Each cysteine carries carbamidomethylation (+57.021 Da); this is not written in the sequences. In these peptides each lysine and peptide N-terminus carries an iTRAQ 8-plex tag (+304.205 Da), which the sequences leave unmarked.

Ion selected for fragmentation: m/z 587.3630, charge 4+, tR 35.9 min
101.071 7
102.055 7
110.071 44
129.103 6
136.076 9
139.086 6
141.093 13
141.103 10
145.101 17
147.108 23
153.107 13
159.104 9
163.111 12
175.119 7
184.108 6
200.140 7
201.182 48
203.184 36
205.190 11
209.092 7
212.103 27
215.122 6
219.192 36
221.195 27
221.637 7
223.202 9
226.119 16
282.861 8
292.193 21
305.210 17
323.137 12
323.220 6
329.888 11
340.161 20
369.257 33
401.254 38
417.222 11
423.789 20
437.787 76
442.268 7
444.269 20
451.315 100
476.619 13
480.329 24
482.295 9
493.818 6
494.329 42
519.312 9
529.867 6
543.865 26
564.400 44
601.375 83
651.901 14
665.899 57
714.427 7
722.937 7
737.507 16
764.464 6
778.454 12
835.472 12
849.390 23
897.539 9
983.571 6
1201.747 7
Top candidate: KHLVDEPQNLIK [99%]
Modified residues: only the fixed ones
Molecular formula: C85[13C]21H180N27[15N]3O28
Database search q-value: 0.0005
Observed mass: 2345.423 Da
Residues the ladder does not order: none
Fragment ions: imm(Q) (101.071); imm(E) (102.055); imm(H) (110.071); internal-PQ (226.119); b2^3 (292.193); whole tag (305.210); b3^3 (329.888); internal-PQN (340.161); b1^2 (369.257); b5^3 (401.254); b2^2 (437.787); b6^3 (444.269); y1 (451.315); b7^3 (476.619); b3^2 (494.329); b8^3 (519.312); b4^2 (543.865); y2 (564.400); b5^2 (601.375); b6^2 (665.899); b7^2 (714.427); b1 (737.507); b8^2 (778.454); b9^2 (835.472); b5 (1201.747)

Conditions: The sample is from Capra hircus. Experimental condition: strain: Anhui white goat; material: ovary; itraq mix: prepubertal and pubertal ovaries. Proteolysis was carried out with trypsin. The mass spectrometer used for acquisition was Q Exactive HF.